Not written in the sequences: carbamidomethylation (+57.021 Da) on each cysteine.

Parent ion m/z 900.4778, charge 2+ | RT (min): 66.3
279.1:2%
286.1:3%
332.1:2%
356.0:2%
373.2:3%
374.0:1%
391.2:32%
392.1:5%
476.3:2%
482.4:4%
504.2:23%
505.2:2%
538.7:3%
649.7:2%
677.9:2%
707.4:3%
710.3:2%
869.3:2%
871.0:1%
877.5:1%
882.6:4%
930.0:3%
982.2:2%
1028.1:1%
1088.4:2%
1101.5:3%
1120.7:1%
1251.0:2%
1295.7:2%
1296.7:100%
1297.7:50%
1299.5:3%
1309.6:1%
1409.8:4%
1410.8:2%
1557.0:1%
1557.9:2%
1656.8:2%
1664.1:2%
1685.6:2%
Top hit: NEFIPTNFEILSLEK(+6)
Estimated confidence: 60%
Not ruled out: none
Annotation:
373.2 → b3-H2O
391.2 → b3
392.1 → b3 isotope
482.4 → y4
504.2 → b4
505.2 → b4 isotope
1296.7 → y11
1297.7 → y11 isotope
1409.8 → y12
1410.8 → y12 isotope

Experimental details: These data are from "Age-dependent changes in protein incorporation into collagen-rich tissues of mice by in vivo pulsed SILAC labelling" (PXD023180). The sample was prepared from Mus musculus. Bone/cartilage: DTT/IAA, 4 M GuHCl, trypsin; plasma and cryomilled skin: urea/SDS extraction, methanol/chloroform precipitation, trypsin; C18 SPE. Nano-LC (50 cm EASY-Spray, 60 min gradient) on Orbitrap Fusion Lumos or Q Exactive HF. Sample details: treatment: pulsed SILAC heavy lysine diet. Proteins were digested with trypsin. Precursors were fragmented using CID. Fragment m/z values are accurate only to about 0.5.